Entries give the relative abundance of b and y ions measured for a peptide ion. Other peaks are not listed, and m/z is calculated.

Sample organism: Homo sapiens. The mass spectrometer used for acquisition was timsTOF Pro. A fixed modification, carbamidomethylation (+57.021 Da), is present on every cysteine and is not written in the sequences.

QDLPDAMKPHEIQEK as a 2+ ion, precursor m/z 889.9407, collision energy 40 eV
244.093=1000 <b2>,
276.155=564 <y2>,
357.177=220 <b3>,
404.214=220 <y3>,
454.230=362 <b4>,
517.298=124 <y4>,
569.257=106 <b5>,
640.294=284 <b6>,
646.341=216 <y5>,
771.334=183 <b7>,
783.400=234 <y6>,
880.452=193 <y7>,
899.429=46 <b8>,
1008.547=243 <y8>,
1133.541=101 <b10>,
1139.588=239 <y9>,
1422.705=321 <y12>

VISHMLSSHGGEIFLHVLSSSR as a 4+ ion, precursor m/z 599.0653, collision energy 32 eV
213.160=345 <b2>,
262.151=351 <y2>,
341.191=363 <b6^2>,
349.183=327 <y3>,
393.217=251 <y7^2>,
436.215=550 <y4>,
437.251=187 <b4>,
496.753=228 <b9^2>,
523.293=316 <y9^2>,
525.263=222 <b10^2>,
549.299=1000 <y5>,
553.774=380 <b11^2>,
568.291=222 <b5>,
579.835=404 <y10^2>,
618.296=474 <b12^2>,
644.356=140 <y11^2>,
648.367=678 <y6>,
672.867=187 <y12^2>,
674.838=374 <b13^2>,
681.375=58 <b6>,
701.378=333 <y13^2>,
748.372=831 <b14^2>,
768.407=152 <b7>,
769.907=117 <y14^2>,
785.426=310 <y7>,
804.914=251 <b15^2>,
855.439=64 <b8>,
856.939=222 <y16^2>,
873.443=187 <b16^2>,
898.510=58 <y8>,
913.481=123 <y17^2>,
979.002=216 <y18^2>,
979.519=64 <b18^2>,
1045.579=70 <y9>,
1106.541=281 <b11>,
1401.749=135 <y13>

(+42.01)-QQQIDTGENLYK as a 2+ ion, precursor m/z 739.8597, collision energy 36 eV
310.176=320 <y2>,
423.260=324 <y3>,
537.303=1000 <y4>,
723.367=187 <y6>,
813.374=233 <b7>,
824.415=279 <y7>,
942.416=178 <b8>,
1056.459=128 <b9>,
1169.543=219 <b10>,
1332.607=59 <b11>

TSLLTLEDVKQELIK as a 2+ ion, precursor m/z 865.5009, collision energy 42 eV
260.197=1000 <y2>,
302.171=527 <b3>,
373.281=519 <y3>,
415.255=267 <b4>,
502.324=458 <y4>,
516.303=275 <b5>,
629.387=366 <b6>,
630.382=183 <y5>,
758.477=481 <y6>,
857.545=107 <y7>,
873.456=405 <b8>,
972.572=237 <y8>,
1101.615=275 <y9>,
1214.699=176 <y10>,
1315.747=450 <y11>,
1470.805=99 <b13>

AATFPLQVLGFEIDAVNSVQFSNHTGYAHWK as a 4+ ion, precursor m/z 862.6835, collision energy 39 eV
244.129=937 <b3>,
333.192=147 <y2>,
391.198=211 <b4>,
470.251=684 <y3>,
488.250=305 <b5>,
541.288=790 <y4>,
674.315=358 <y11^2>,
704.352=126 <y5>,
729.393=705 <b7>,
761.373=295 <y6>,
787.879=400 <y13^2>,
828.461=105 <b8>,
831.395=716 <y14^2>,
862.421=895 <y7>,
888.416=1000 <y15^2>,
937.950=516 <y16^2>,
941.545=389 <b9>,
973.469=337 <y17^2>,
998.567=221 <b10>,
999.480=421 <y8>,
1030.982=832 <y18^2>,
1087.524=221 <y19^2>,
1113.522=263 <y9>,
1152.046=305 <y20^2>,
1200.554=242 <y10>,
1254.091=600 <y22^2>,
1360.167=263 <y24^2>

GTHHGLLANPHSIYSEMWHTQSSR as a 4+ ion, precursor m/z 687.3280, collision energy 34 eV
262.151=333 <y2>,
296.135=122 <b3>,
349.183=889 <y3>,
358.178=800 <y6^2>,
394.214=833 <b8^2>,
433.194=311 <b4>,
451.217=478 <y7^2>,
451.236=889 <b9^2>,
477.242=456 <y4>,
490.216=433 <b5>,
516.738=678 <y8^2>,
568.291=700 <b11^2>,
578.289=911 <y5>,
581.259=422 <y9^2>,
603.300=444 <b6>,
611.807=844 <b12^2>,
624.775=367 <y10^2>,
668.349=745 <b13^2>,
706.307=889 <y11^2>,
715.348=755 <y6>,
716.384=500 <b7>,
749.881=444 <b14^2>,
762.849=311 <y12^2>,
787.421=844 <b8>,
806.365=722 <y13^2>,
857.918=489 <b16^2>,
874.894=844 <y14^2>,
901.427=267 <y7>,
901.464=678 <b9>,
923.420=567 <y15^2>,
923.439=633 <b17^2>,
998.517=489 <b10>,
1015.961=589 <y17^2>,
1016.478=289 <b18^2>,
1032.468=1000 <y8>,
1129.045=567 <y19^2>,
1161.511=678 <y9>,
1248.543=500 <y10>

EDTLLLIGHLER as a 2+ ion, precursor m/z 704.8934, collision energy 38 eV
245.077=299 <b2>,
304.162=170 <y2>,
346.124=476 <b3>,
417.246=196 <y3>,
459.209=225 <b4>,
554.305=140 <y4>,
572.293=218 <b5>,
611.326=804 <y5>,
685.377=166 <b6>,
724.410=1000 <y6>,
798.461=107 <b7>,
837.494=306 <y7>,
950.578=284 <y8>,
1063.662=196 <y9>,
1105.625=48 <b10>,
1164.710=48 <y10>

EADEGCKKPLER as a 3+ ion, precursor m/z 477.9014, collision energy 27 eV
321.700=493 <y5^2>,
417.246=340 <y3>,
465.763=613 <y7^2>,
494.274=1000 <y8^2>,
514.298=760 <y4>,
558.795=373 <y9^2>,
616.309=493 <y10^2>,
642.393=427 <y5>,
651.827=293 <y11^2>,
770.488=473 <y6>,
930.519=547 <y7>

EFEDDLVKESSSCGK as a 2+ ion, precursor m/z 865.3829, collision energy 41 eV
277.118=431 <b2>,
364.165=686 <y3>,
406.161=980 <b3>,
521.188=902 <b4>,
538.229=1000 <y5>,
625.261=843 <y6>,
636.215=863 <b5>,
749.299=196 <b6>,
754.304=784 <y7>,
848.367=490 <b7>,
882.399=529 <y8>,
981.467=216 <y9>,
1209.578=902 <y11>,
1324.605=843 <y12>

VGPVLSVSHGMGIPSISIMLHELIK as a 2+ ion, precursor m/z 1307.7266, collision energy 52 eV
254.150=1000 <b3>,
373.281=511 <y3>,
553.334=383 <b6>,
639.382=575 <y5>,
652.403=106 <b7>,
876.494=149 <b9>,
1064.556=255 <b11>,
1121.577=255 <b12>,
1234.661=340 <b13>

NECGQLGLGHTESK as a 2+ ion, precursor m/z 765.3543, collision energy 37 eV
244.093=347 <b2>,
363.187=806 <y3>,
404.123=944 <b3>,
461.145=153 <b4>,
464.235=1000 <y4>,
589.203=708 <b5>,
601.294=500 <y5>,
658.315=986 <y6>,
702.288=806 <b6>,
759.309=347 <b7>,
771.400=583 <y7>,
828.421=986 <y8>,
941.505=347 <y9>,
1066.474=611 <b10>,
1069.564=611 <y10>,
1126.585=292 <y11>,
1167.521=722 <b11>

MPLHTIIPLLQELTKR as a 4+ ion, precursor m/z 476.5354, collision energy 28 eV
342.185=511 <b3>,
404.262=307 <y3>,
479.243=739 <b4>,
500.811=511 <y8^2>,
517.346=125 <y4>,
549.338=432 <y9^2>,
580.291=318 <b5>,
646.388=500 <y5>,
693.375=409 <b6>,
774.447=1000 <y6>,
887.531=602 <y7>

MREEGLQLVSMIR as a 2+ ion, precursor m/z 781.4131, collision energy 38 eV
288.149=808 <b2>,
419.243=539 <y3>,
506.276=452 <y4>,
546.234=1000 <b4>,
605.344=212 <y5>,
716.340=692 <b6>,
718.428=798 <y6>,
844.398=289 <b7>,
957.482=240 <b8>,
1016.592=308 <y9>,
1056.551=625 <b9>,
1143.583=221 <b10>,
1145.635=327 <y10>,
1274.677=96 <y11>

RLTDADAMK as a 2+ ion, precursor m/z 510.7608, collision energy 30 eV
270.192=133 <b2>,
278.153=260 <y2>,
349.190=207 <y3>,
371.240=141 <b3>,
486.267=347 <b4>,
535.254=61 <y5>,
557.304=207 <b5>,
672.331=1000 <b6>,
743.368=451 <b7>,
751.329=56 <y7>,
874.409=90 <b8>